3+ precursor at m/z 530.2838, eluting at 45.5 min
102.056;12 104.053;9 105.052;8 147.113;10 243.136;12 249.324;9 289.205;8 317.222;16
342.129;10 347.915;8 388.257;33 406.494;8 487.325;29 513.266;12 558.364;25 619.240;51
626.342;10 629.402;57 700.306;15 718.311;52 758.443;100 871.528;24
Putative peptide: MTEEQVIEAAVAAVK
Estimated confidence: very high
Other possibilities: none in contention
PTMs: none; Molecular formula: C68H117N17O24S; Calculated mass: 1587.8178 Da; Mass error: +7.4 ppm; Explained intensity: 86%; Backbone bonds with an ion: 9 of 14; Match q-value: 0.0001; Protein match: 2-isopropylmalate synthase (leuA, A0A1M6E579); Position in protein: 113-127; Precursor neutral mass: 1587.830 Da; Order not fixed by the main ion series: M1-Q5, A13-V14
Fragment assignments: {"102.06": "immonium E", "104.05": "immonium M", "147.11": "y(1)", "243.14": "int IE", "317.22": "y(3)", "388.26": "y(4)", "487.33": "y(5)", "558.36": "y(6)", "619.24": "b(5)", "629.40": "y(7)", "700.31": "b(6)-H2O", "718.31": "b(6)", "758.44": "y(8)", "871.53": "y(9)"}

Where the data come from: Taxonomy: Desulfofundulus sp. TPOSR. Sample conditions: strain: TPOSR (DSM 110707); genome: GCF_011393055.1; material: cells; treatment: lactate (20 mM) as electron donor; time: mid-exponential phase. Cleavage enzyme: trypsin. Spectra were recorded on Orbitrap Exploris 480 using HCD fragmentation.